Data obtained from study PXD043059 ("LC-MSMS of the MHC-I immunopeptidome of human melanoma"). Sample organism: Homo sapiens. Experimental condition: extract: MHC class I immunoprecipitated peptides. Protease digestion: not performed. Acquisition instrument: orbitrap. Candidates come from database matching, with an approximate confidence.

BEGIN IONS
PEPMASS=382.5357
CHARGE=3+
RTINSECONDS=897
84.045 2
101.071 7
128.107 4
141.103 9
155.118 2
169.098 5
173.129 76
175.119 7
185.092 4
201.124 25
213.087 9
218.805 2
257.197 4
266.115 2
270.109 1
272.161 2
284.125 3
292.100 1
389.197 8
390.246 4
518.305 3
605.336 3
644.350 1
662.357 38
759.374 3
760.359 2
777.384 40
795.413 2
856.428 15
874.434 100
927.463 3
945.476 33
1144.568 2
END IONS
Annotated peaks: 175.119 is y1, 390.246 is y3, 518.305 is y4, 605.336 is y5, 662.357 is y6, 777.384 is y7, 389.197 is y7++, 874.434 is y8, 945.476 is y9, 201.124 is b2, 272.161 is b3, 644.350 is y6-H2O, 759.374 is y7-H2O, 760.359 is y7-NH3, 856.428 is y8-H2O, 927.463 is y9-H2O, 173.129 is a2, 141.103 is AP-CO internal, 169.098 is AP internal, 185.092 is PD-CO internal, 213.087 is PD internal, 270.109 is PDG internal, 284.125 is APD internal, 84.045 is immonium Q-NH3, 101.071 is immonium Q
First choice: TVAPDGSQSKR (very strong, 99%)
Modifications: none; Monoisotopic mass: 1144.5836 Da; Mass error: +1.4 ppm; Cleavages seen: 8 of 10; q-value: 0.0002; Protein match: Protein naked cuticle homolog 1 (NKD1, Q969G9); Protein positions: 186-196; Measured neutral mass: 1144.585 Da; Order not fixed by the main ion series: T1-V2, S9-K10